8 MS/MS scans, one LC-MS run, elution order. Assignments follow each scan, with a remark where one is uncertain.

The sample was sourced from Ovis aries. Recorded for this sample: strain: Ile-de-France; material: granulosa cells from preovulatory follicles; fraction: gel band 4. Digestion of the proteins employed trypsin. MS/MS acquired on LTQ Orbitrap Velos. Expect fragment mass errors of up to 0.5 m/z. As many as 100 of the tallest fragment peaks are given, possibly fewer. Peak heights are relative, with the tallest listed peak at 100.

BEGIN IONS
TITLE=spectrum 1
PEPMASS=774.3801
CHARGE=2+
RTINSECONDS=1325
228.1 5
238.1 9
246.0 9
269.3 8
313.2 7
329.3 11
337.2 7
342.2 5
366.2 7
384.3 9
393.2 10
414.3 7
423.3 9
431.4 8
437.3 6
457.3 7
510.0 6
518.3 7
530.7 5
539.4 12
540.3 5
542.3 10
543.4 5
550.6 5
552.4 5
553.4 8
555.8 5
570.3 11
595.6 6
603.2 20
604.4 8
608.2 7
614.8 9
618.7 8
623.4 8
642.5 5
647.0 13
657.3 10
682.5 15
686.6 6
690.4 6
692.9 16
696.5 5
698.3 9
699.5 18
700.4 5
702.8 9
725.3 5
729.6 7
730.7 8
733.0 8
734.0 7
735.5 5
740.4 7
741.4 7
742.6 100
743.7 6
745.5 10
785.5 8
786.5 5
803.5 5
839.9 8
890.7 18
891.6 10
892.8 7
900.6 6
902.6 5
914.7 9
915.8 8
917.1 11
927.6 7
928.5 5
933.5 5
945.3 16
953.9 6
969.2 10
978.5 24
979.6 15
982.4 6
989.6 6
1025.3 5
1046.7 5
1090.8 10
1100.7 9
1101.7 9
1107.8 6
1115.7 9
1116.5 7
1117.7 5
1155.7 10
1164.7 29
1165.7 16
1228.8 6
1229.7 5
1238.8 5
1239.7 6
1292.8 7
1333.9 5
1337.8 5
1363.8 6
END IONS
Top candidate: SPAGAGESKC[+57.0215]PLM[+15.9949]VK
Confidence: almost certain, 99%
Could also be: none close
Peak labels:
  1164.7 y10
  978.5 y8
  603.2 y5
  1165.7 y10 isotope
  945.3 b10
  979.6 y8 isotope
  682.5 y13^2
  647.0 y12^2
  570.3 b7
  393.2 y3
  1155.7 b12
  745.5 y6-H2O
  542.3 a7
  657.3 b8
  246.0 y2
  384.3 b5
  238.1 b3-H2O
  423.3 b6-H2O
  785.5 b9
  604.4 y5 isotope
  313.2 b4
  366.2 b5-H2O
  1363.8 y13
  786.5 b9 isotope
  552.4 b7-H2O

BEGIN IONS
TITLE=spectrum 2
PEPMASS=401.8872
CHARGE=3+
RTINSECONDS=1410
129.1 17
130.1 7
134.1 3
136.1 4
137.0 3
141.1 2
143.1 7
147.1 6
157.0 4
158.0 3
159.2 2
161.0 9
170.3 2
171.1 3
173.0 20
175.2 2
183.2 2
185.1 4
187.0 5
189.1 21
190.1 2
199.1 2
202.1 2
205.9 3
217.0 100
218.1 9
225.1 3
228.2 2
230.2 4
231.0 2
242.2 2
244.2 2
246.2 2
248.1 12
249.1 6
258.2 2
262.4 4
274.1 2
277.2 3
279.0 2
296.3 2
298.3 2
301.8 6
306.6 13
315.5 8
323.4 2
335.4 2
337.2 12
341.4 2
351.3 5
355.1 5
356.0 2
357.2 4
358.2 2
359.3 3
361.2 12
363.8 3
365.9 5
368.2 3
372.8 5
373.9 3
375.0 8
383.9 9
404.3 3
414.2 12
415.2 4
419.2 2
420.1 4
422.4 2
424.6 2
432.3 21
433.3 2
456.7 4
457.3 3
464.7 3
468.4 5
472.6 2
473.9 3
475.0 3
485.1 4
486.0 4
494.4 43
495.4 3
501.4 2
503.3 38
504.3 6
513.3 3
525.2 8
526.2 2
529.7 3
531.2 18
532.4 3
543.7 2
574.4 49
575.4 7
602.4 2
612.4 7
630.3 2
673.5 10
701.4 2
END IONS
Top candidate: unassigned

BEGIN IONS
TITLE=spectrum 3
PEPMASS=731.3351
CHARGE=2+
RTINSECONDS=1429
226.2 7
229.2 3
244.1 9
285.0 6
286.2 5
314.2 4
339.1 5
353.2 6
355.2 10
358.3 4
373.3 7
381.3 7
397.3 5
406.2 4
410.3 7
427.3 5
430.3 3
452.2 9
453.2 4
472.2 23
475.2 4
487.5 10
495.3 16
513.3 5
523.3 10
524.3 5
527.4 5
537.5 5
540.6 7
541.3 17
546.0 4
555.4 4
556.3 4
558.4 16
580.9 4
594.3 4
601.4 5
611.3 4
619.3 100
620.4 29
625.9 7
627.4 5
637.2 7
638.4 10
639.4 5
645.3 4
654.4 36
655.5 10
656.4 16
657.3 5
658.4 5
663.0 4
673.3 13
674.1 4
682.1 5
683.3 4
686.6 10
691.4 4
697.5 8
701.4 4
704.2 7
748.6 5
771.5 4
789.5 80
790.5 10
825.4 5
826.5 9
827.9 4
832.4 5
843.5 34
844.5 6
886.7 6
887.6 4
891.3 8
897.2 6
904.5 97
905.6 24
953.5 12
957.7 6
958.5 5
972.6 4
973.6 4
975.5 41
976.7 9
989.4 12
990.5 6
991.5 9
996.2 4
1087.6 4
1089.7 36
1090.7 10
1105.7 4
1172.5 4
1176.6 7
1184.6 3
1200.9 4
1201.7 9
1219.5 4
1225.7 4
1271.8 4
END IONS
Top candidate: GDLSNADAVM[+15.9949]NNPK
Confidence: almost certain, 99%
Could also be: none close
Peak labels:
  619.3 y5
  904.5 y8
  789.5 y7
  975.5 y9
  1089.7 y10
  843.5 b9
  620.4 y5 isotope
  905.6 y8 isotope
  541.3 b6-NH3
  656.4 b7-NH3
  558.4 b6
  673.3 b7
  1090.7 y10 isotope
  487.5 b5
  355.2 b4-H2O
  790.5 y7 isotope
  826.5 b9-NH3
  976.7 y9 isotope
  244.1 y2
  1176.6 y11
  373.3 b4
  844.5 b9 isotope
  825.4 b9-H2O
  657.3 b7-NH3 isotope
  601.4 y5-H2O
  674.1 b7 isotope
  701.4 y6-NH3
  771.5 y7-H2O
  358.3 y3

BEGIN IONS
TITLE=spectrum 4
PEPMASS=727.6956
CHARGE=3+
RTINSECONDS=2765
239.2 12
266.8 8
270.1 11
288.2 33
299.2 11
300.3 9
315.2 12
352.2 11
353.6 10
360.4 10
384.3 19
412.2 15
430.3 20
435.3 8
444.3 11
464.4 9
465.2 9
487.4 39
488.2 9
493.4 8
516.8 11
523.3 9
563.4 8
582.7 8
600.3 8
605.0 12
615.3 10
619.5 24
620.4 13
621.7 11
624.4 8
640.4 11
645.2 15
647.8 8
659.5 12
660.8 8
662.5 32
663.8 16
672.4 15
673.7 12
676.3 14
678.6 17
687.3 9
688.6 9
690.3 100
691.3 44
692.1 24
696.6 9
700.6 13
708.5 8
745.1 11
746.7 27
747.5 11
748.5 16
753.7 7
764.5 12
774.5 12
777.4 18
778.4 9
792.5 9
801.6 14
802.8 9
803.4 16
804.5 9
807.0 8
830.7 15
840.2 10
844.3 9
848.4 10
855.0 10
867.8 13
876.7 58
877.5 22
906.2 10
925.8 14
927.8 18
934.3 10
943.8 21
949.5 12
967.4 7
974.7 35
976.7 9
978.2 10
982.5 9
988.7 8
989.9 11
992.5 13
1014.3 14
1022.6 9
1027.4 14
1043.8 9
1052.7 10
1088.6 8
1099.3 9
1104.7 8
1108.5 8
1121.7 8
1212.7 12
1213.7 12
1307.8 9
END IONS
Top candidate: not identified

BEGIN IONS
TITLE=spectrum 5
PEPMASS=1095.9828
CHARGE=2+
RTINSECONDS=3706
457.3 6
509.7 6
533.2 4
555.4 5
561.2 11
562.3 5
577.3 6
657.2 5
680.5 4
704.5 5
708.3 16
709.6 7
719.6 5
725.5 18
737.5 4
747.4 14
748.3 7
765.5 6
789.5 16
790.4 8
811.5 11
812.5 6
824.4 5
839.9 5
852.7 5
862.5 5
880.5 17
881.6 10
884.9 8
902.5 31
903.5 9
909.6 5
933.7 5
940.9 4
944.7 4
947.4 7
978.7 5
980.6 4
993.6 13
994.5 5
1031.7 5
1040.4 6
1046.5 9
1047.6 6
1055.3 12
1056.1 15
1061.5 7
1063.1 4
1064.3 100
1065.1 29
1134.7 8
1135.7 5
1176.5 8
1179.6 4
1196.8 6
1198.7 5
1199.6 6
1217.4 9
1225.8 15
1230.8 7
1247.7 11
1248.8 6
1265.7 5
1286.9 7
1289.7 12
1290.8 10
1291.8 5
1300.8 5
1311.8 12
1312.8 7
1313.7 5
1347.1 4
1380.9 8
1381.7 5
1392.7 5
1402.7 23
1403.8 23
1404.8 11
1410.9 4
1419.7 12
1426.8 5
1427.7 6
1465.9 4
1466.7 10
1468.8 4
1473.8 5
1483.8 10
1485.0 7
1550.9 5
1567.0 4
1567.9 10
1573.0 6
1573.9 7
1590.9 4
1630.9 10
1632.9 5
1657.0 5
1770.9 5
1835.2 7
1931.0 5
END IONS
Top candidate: FFEHFGDLSNADAVM[+15.9949]NNPK with a sodium ion in place of a proton (+21.982 Da) (unlocalised)
Confidence: highly likely, 90%
Could also be: none close
Peak labels:
  1403.8 b12 isotope
  1402.7 b12
  880.5 b7
  789.5 y7
  747.4 b6-H2O
  993.6 b8
  1311.8 y12
  1247.7 b11-H2O
  1630.9 y15
  1466.7 y14-NH3
  1483.8 y14
  881.6 b7 isotope
  790.4 y7 isotope
  748.3 b6-H2O isotope
  1312.8 y12 isotope
  1485.0 y14 isotope
  765.5 b6
  1931.0 b17-NH3
  1473.8 b13
  862.5 b7-H2O
  909.6 y8-NH3
  1265.7 b11
  1198.7 y11
  1426.8 y13
  994.5 b8 isotope
  680.5 a5
  980.6 y9-NH3
  1465.9 y14-H2O
  737.5 a6

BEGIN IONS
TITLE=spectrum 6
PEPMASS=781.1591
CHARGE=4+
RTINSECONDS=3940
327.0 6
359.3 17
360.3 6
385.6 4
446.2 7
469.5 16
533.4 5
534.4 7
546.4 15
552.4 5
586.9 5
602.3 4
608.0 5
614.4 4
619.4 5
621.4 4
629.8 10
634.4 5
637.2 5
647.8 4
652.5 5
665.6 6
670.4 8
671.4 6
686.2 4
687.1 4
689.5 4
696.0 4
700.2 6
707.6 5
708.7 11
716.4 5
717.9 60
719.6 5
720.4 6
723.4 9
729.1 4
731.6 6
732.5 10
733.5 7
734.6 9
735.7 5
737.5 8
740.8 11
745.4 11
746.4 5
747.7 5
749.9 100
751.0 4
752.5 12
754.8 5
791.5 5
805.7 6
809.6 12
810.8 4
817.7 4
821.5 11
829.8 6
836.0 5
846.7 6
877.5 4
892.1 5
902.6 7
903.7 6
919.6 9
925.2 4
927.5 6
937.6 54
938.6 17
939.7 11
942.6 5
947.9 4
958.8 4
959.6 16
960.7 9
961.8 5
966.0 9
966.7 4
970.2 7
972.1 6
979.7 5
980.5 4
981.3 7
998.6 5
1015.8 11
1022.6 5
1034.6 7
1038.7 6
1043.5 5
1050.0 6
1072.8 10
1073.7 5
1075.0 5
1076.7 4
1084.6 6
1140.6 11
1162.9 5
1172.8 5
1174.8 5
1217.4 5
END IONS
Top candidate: LLSHTLLVTLAC[+71.0371]HHPNDFTPAVHASLDK
Confidence: more likely than not, 70%
Could also be: none close
Peak labels:
  937.6 y9
  938.6 y9 isotope
  469.5 y9^2
  546.4 b10^2
  752.5 y7-NH3
  1015.8 y18^2
  1072.8 y19^2
  966.0 y26^3
  919.6 y9-H2O
  737.5 b13^2
  670.4 y6
  1038.7 y10
  1162.9 b11
  533.4 y5
  552.4 b5
  877.5 b8

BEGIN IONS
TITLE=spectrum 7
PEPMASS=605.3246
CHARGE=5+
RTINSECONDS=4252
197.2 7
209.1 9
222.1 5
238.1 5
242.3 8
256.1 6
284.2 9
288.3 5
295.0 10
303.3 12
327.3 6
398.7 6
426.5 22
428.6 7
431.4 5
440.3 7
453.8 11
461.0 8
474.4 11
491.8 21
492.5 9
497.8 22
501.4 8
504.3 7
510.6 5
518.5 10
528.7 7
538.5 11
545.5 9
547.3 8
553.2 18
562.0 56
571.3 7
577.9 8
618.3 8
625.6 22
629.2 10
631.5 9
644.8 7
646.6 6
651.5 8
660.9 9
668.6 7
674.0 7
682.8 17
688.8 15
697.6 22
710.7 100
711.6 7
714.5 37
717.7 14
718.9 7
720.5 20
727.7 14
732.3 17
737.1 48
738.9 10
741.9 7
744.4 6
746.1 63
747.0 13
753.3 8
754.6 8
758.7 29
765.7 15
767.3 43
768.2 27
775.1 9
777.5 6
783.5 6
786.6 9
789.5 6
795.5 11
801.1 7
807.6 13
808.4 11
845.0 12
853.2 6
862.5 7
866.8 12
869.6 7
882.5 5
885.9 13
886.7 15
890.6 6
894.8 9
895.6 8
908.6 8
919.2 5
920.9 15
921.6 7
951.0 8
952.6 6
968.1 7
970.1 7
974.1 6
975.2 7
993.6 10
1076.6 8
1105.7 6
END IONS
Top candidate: unidentified

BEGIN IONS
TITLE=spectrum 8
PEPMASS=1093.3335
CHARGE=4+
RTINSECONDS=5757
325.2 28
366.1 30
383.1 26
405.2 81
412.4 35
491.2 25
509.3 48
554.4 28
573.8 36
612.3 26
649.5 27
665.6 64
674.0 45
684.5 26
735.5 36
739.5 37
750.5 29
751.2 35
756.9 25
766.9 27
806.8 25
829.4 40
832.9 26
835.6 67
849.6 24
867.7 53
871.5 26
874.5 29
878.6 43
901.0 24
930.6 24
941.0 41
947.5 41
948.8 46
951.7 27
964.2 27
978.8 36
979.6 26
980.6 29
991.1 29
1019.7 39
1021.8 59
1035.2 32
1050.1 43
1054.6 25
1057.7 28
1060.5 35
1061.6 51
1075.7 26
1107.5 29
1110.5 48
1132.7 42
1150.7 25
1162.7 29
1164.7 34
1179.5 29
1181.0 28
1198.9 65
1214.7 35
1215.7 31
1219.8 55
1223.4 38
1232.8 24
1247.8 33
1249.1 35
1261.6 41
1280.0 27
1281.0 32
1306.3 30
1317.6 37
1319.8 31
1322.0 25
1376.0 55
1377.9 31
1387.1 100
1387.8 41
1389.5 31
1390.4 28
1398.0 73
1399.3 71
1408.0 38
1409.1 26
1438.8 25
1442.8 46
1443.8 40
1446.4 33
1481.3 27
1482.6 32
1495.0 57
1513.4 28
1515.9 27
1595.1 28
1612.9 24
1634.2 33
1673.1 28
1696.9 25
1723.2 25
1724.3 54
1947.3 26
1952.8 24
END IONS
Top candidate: LLSHTLLVTLAC[+57.0215]HHPNDFTPAVHASLDKFLANVSTVLTSK via the M+2 peak
Confidence: more likely than not, 80%
Could also be: LLSHTLLVTLAC[+57.0215]HHPN[+0.9840]DFTPAVHASLDKFLANVSTVLTSK via the M+1 peak, less likely, 10%
A deamidated peptide is hard to tell from a heavier isotope of the unmodified one.
Peak labels for the first candidate:
  1387.1 y26^2
  665.6 b6
  1219.8 b22^2
  948.8 y9
  1132.7 y11
  1019.7 y10
  1408.0 y13
  735.5 y7
  978.8 b9
  1162.7 b11
  1595.1 y29-H2O^2
  1280.0 y12 or b23-NH3^2
  1481.3 b27^2
  979.6 b9 isotope
  1409.1 y13 isotope
  756.9 b20^3
  1723.2 y16
  930.6 y9-H2O
  849.6 a8